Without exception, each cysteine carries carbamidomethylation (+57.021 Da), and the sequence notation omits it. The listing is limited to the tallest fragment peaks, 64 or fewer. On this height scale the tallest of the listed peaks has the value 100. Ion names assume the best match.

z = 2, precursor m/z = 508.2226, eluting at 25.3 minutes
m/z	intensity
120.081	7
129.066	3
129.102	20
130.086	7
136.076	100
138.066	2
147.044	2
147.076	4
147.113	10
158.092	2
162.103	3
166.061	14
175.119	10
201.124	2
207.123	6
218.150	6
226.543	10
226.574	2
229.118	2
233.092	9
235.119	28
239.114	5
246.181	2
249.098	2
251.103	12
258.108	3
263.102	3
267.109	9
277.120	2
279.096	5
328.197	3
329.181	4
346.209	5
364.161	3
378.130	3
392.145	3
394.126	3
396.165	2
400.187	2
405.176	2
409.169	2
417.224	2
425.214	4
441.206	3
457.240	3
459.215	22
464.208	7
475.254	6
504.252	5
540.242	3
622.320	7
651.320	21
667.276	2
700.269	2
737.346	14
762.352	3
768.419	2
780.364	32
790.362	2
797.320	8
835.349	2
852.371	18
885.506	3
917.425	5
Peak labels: imm(Y) 136.076; y_1-H2O+ 129.102; y_7+ 852.371; y_6+ 737.346; a_2+ 251.103; y_1+ 147.113; y_5+ 622.320; imm(F) 120.081; y_1-NH3+ 130.086; y_4+ 475.254; y_2+ 218.150; b_2+ 279.096; y_3+ 346.209; y_3-NH3+ 329.181; int DF 263.102; y_3-H2O+ 328.197; b_3+ 394.126; int DDF 378.130; int EQ 258.108; int DFE 392.145; y_4-H2O+ 457.240; int FE 277.120; y_2-NH3+ 201.124; y_7-NH3+ 835.349; int FEQ 405.176
Candidates, best first:
1. YDDFEQAK - 99%
Mods: none | Chemical formula: C45H62N10O17 | Share of listed intensity explained: 50% | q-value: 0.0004 | Stretches of unproven order: none

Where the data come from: The biological material was derived from Fervidobacterium changbaicum. Comparative shotgun proteomics of the thermophilic bacterium Fervidobacterium changbaicum CBS-1 grown anaerobically on chicken feather or glucose as sole carbon source. Cellular proteome and exoproteome were analysed to find enzymes involved in feather keratin degradation. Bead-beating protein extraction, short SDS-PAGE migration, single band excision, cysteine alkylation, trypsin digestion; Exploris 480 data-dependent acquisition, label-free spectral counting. Recorded for this sample: strain: CBS-1; genome: CP026721. Proteins were digested with trypsin. The peptides were measured on Orbitrap Exploris 480.